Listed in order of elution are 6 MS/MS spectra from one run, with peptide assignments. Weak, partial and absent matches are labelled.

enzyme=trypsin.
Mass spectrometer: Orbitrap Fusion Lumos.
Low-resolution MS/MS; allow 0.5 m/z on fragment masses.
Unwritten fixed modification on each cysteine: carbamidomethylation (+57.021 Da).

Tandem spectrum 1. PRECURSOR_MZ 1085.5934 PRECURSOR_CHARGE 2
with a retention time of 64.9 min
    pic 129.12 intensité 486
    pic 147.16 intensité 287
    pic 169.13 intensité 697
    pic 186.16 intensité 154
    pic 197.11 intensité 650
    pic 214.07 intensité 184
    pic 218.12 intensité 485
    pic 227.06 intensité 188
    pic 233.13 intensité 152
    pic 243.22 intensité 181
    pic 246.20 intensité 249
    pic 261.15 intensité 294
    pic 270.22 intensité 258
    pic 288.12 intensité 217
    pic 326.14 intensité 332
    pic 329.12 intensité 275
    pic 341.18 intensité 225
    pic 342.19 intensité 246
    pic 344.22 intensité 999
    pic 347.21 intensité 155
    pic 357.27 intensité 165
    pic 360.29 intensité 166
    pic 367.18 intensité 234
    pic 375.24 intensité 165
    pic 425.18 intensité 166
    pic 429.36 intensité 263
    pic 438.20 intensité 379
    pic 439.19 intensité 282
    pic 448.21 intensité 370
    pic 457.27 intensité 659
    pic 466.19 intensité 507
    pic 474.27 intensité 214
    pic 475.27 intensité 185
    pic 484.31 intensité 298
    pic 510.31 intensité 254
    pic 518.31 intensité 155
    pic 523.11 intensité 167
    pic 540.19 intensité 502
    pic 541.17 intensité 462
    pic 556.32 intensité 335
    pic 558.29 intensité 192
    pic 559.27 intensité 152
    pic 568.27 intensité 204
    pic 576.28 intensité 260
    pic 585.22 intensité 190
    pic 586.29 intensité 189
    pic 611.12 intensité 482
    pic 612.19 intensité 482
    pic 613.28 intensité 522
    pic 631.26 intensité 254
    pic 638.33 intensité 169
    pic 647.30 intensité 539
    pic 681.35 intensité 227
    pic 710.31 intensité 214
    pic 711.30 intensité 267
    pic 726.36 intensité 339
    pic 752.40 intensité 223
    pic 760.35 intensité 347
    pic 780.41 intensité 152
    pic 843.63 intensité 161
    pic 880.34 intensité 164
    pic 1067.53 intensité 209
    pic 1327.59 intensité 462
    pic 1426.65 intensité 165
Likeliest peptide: EGTPVFLVGGKPEVLAQTEAK, probability 99%
Mods: none; Explained intensity: 39%; Residues the ladder does not order: E1-T3, P4-V5, G9-V14
Labelled peaks: [(129.12, "y1-H2O"), (147.16, "y1"), (169.13, "b2-H2O"), (218.12, "y2"), (270.22, "b3-H2O"), (288.12, "b3"), (329.12, "y3-H2O"), (347.21, "y3"), (367.18, "b4-H2O"), (448.21, "y4"), (466.19, "b5-H2O"), (484.31, "b5"), (558.29, "y5-H2O"), (576.28, "y5"), (613.28, "b6-H2O"), (631.26, "b6"), (647.30, "y6"), (726.36, "b7-H2O"), (760.35, "y7"), (1067.53, "b11-H2O or y10-H2O"), (1327.59, "y13"), (1426.65, "y14")]

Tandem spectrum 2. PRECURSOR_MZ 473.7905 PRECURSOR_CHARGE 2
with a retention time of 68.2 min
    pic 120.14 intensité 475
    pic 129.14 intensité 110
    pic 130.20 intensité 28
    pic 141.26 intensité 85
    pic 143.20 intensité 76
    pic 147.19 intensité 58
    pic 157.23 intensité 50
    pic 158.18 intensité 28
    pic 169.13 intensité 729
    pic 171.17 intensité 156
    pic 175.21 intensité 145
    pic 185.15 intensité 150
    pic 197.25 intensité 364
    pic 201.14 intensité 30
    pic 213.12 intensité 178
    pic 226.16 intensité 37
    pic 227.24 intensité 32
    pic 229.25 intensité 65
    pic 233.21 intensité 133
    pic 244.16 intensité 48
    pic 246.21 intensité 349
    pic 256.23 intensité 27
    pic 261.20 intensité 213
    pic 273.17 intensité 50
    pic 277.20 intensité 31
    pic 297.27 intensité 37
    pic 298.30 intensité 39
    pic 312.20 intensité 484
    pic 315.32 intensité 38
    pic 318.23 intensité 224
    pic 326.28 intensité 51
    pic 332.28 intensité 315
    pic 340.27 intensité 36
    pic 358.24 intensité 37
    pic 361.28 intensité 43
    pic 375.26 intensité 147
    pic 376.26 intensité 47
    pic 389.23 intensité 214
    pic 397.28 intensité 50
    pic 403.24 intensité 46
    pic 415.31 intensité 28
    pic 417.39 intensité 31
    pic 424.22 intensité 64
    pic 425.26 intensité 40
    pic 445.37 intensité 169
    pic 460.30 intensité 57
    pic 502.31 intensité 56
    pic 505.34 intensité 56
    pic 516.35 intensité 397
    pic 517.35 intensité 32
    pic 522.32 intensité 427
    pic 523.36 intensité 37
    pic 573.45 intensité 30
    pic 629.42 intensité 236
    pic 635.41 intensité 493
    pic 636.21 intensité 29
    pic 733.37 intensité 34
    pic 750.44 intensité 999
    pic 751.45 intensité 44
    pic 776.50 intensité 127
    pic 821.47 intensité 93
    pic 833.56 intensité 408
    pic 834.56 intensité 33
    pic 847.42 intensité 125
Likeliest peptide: IGFLAIANK, probability 99%
Mods: none; Explained intensity: 33%; Residues the ladder does not order: none
Labelled peaks: [(120.14, "Imm-F"), (129.14, "y1-H2O"), (143.20, "a2"), (147.19, "y1"), (171.17, "b2"), (244.16, "y2-NH3"), (261.20, "y2"), (318.23, "b3"), (332.28, "y3"), (417.39, "y8++"), (445.37, "y4"), (502.31, "b5"), (516.35, "y5"), (517.35, "y5 iso1"), (629.42, "y6"), (776.50, "y7"), (833.56, "y8"), (834.56, "y8 iso1")]

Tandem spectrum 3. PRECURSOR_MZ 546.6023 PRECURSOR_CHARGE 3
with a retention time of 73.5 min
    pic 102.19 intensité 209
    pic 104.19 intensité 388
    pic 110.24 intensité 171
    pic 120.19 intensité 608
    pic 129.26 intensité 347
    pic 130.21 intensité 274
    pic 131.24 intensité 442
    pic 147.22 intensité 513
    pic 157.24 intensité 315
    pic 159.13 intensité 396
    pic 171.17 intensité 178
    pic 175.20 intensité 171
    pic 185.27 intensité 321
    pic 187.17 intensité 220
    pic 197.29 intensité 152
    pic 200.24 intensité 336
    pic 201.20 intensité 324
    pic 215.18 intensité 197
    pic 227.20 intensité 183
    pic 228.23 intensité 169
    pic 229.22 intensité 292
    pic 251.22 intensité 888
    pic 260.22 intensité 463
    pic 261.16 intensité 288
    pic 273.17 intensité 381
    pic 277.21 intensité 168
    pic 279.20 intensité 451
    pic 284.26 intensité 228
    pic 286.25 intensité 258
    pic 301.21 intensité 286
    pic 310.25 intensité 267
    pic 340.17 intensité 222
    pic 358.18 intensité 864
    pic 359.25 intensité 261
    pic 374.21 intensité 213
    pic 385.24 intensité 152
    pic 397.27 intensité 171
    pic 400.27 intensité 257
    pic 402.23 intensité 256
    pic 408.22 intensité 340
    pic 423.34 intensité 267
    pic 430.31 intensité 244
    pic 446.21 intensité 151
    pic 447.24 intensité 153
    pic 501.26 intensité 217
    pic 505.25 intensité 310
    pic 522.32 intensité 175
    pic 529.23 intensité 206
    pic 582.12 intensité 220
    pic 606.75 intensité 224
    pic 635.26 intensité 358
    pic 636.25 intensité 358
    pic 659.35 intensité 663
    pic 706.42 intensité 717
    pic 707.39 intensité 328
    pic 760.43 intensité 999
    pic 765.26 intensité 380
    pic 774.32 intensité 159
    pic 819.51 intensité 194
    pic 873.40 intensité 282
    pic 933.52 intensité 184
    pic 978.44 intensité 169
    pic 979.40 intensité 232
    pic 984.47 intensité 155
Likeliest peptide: MFEPMELTNDAVIK, probability 99%
Mods: none; Explained intensity: 37%; Residues the ladder does not order: M1-F2, M5-E6
Labelled peaks: [(104.19, "Imm-M"), (120.19, "Imm-F"), (147.22, "y1"), (251.22, "a2"), (260.22, "y2"), (273.17, "y5++"), (279.20, "b2"), (359.25, "y3"), (408.22, "b3"), (430.31, "y4"), (505.25, "b4"), (659.35, "y6"), (760.43, "y7"), (765.26, "b6"), (873.40, "y8"), (979.40, "b8")]

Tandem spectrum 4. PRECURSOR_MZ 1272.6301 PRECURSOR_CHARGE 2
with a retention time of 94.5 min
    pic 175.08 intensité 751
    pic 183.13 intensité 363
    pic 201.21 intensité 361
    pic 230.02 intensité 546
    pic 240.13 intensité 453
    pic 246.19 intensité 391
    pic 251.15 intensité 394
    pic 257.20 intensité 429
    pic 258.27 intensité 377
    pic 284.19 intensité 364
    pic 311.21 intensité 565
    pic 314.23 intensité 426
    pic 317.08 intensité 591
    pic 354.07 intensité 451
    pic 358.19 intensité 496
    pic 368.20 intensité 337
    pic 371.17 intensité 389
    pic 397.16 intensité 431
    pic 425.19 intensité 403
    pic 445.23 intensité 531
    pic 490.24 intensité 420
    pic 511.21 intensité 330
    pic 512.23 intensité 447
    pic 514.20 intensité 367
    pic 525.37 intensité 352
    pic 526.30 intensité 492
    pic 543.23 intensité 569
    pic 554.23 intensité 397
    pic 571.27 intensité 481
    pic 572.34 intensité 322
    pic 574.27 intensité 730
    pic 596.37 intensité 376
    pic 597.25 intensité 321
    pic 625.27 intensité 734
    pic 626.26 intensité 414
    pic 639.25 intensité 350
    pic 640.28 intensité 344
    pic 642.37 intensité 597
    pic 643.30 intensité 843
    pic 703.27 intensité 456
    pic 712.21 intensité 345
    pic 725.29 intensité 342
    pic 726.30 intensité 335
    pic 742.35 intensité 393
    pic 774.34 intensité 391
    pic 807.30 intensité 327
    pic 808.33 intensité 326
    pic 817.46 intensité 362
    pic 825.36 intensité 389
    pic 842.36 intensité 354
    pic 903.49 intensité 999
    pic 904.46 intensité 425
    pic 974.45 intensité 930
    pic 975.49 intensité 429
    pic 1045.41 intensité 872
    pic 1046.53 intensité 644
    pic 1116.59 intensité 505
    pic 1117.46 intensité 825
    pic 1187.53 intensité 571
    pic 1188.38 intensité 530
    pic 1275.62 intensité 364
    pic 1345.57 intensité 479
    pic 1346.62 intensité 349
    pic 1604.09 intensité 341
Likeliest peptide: VTQQNASLVEEASAAAASLEEQAAR, probability 99%
Mods: none; Explained intensity: 45%; Residues the ladder does not order: V1-T2, Q3-N5, S7-L8, V9-E11, A12-S13, S18-L19
Labelled peaks: [(175.08, "y1"), (201.21, "b2"), (246.19, "y2"), (317.08, "y3"), (445.23, "y4"), (554.23, "b5-NH3"), (571.27, "b5"), (574.27, "y5"), (625.27, "b6-NH3"), (642.37, "b6"), (703.27, "y6"), (825.36, "b8-NH3"), (842.36, "b8"), (903.49, "y8"), (904.46, "y8 iso1"), (974.45, "y9"), (975.49, "y9 iso1"), (1045.41, "y10"), (1046.53, "y10 iso1"), (1116.59, "y11"), (1187.53, "y12"), (1188.38, "y12 iso1"), (1345.57, "y14"), (1346.62, "y14 iso1")]

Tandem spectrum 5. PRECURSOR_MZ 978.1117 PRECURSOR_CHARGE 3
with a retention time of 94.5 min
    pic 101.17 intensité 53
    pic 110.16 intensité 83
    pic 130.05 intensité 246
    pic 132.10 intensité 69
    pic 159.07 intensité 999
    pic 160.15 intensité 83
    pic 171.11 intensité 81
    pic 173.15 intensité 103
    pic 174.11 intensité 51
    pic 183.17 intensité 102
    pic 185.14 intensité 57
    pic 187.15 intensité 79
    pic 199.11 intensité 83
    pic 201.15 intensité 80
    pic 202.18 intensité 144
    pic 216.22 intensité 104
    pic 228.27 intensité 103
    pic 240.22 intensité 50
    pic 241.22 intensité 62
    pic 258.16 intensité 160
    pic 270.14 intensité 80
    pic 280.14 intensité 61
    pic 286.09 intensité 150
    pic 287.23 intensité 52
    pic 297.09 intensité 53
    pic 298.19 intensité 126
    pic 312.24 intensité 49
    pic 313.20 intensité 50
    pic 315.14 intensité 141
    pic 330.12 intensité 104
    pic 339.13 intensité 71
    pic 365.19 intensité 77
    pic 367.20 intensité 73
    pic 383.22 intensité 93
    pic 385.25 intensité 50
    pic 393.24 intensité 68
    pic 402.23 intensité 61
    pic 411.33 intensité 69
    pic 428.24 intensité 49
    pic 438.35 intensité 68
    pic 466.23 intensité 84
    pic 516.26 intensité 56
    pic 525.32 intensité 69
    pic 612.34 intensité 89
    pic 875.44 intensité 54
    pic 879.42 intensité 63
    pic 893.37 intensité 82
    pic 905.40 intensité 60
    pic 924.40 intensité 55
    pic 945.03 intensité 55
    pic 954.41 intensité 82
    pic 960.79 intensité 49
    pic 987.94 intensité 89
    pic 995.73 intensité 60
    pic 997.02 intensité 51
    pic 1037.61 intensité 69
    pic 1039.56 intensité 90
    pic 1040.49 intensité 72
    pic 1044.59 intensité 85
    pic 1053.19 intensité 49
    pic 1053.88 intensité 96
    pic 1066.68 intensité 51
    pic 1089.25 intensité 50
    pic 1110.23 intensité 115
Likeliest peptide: WARGGPEIVNALGCADCHNTASDDFAK, probability 60%
Labelled peaks: [(110.16, "Imm-H"), (130.05, "y1-NH3"), (159.07, "Imm-W"), (183.17, "y3++"), (201.15, "y2-NH3"), (258.16, "b2"), (298.19, "y5++"), (313.20, "b6++"), (365.19, "y3")]

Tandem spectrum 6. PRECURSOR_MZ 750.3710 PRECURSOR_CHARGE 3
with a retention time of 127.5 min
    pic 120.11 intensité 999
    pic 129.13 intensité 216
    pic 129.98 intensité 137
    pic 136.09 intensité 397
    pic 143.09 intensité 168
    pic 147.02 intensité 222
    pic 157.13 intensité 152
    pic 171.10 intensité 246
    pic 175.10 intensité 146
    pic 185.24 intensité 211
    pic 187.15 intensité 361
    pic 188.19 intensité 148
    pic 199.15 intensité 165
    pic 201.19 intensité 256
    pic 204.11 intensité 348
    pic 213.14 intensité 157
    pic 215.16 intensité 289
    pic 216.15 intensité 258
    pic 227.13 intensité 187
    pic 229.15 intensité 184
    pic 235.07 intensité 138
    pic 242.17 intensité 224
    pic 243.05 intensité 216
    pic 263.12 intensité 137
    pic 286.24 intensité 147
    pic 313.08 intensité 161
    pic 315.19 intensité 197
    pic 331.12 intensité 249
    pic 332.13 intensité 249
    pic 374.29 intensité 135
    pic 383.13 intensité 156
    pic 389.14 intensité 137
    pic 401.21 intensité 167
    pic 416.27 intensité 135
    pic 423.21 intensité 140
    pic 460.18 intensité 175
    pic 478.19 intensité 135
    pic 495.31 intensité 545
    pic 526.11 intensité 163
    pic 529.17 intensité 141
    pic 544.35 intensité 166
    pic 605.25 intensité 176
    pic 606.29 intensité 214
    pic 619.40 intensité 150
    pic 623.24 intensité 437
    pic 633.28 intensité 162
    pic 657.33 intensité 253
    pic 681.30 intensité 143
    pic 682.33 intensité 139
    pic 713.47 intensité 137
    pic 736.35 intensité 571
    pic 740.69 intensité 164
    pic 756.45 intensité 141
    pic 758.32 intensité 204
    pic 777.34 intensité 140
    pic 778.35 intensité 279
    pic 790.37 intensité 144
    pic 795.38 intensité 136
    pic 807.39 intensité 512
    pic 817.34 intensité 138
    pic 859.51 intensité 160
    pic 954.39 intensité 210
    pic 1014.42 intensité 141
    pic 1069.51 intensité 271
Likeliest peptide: NTDFFGLVDGLDFALQYQGK isolated at M+1, probability 90%
Mods: none; Explained intensity: 45%; Residues the ladder does not order: N1-D3, F5-L7, V8-L11
Labelled peaks: [(120.11, "Imm-F"), (136.09, "Imm-Y"), (147.02, "y1"), (204.11, "y2"), (331.12, "b3"), (332.13, "y3"), (460.18, "b4-H2O"), (478.19, "b4"), (495.31, "y4"), (605.25, "y5-H2O"), (606.29, "y5-NH3"), (623.24, "y5"), (736.35, "y6"), (777.34, "b7-H2O"), (778.35, "b7-NH3"), (790.37, "y7-NH3"), (795.38, "b7"), (807.39, "y7"), (954.39, "y8"), (1069.51, "y9")]